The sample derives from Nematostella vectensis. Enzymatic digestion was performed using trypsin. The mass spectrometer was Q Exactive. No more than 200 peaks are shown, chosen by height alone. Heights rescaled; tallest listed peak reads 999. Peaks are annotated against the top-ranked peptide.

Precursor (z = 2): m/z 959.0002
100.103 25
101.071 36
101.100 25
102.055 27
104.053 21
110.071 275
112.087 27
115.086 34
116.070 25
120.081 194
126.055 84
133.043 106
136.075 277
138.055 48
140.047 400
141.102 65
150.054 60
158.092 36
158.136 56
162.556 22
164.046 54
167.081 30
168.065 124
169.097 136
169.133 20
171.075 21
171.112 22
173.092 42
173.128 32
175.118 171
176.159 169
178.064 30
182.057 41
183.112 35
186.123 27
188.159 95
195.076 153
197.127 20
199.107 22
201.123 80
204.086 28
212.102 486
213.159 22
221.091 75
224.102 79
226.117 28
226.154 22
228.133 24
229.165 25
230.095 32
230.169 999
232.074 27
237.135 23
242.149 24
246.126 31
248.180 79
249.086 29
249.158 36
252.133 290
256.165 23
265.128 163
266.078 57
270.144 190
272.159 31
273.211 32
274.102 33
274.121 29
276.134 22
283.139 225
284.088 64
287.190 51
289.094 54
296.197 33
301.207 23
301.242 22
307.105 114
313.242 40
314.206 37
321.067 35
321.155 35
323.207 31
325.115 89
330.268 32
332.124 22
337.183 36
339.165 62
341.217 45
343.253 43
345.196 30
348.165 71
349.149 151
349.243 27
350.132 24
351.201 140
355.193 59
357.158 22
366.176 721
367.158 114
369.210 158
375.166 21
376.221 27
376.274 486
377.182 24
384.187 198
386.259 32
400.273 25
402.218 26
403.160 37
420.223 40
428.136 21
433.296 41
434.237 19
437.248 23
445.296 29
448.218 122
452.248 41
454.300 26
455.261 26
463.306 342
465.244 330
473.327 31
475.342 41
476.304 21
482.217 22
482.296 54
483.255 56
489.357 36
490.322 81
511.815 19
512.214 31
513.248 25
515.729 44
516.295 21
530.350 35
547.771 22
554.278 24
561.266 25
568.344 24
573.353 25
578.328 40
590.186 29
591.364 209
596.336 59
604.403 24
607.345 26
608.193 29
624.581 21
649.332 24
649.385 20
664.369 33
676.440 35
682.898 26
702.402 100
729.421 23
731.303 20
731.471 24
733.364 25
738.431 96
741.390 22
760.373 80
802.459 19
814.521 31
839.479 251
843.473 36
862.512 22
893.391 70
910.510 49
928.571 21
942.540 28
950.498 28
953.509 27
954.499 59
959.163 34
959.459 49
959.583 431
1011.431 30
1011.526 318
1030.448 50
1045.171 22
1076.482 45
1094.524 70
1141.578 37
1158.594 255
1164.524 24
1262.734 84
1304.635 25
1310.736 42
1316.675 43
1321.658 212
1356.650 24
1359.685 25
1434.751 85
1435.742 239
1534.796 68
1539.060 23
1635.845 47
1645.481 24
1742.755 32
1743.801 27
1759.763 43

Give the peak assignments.
ion	m/z
imm(Q)	101.071
imm(F)	120.081
imm(Y)	136.075
int(PA-CO)	141.102
int(PA)	169.097
int(AT)	173.092
int(TV-CO)	173.128
int(TV-H2O)	183.112
b2-NH3+	195.076
int(TV)	201.123
b2+	212.102
int(VL)	213.159
intact tag	230.169
int(PAT-H2O)	252.133
b3-H2O+	265.128
int(PAT)	270.144
int(ATV)	272.159
int(GDT)	274.102
int(FQ)	276.134
b3+	283.139
int(TVL-H2O)	296.197
int(TVL)	314.206
b4-H2O+	366.176
b4-NH3+	367.158
int(PATV)	369.210
int(VLY)	376.221
y1+	376.274
int(TFQ)	377.182
b4+	384.187
y2-H2O+	445.296
a5+	455.261
y2+	463.306
b5-H2O+	465.244
int(PATVL)	482.296
b5+	483.255
a6+	568.344
y3-H2O+	573.353
b6-H2O+	578.328
y3+	591.364
b6+	596.336
y4+	738.431
b7-H2O+	741.390
y5+	839.479
y6+	954.499
y7+	1011.526
y8-NH3+	1141.578
y8+	1158.594
y9-NH3+	1304.635
y9+	1321.658
y10+	1434.751

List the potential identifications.
1) NPATVLYFGDTFQSK(tmt) | 0.99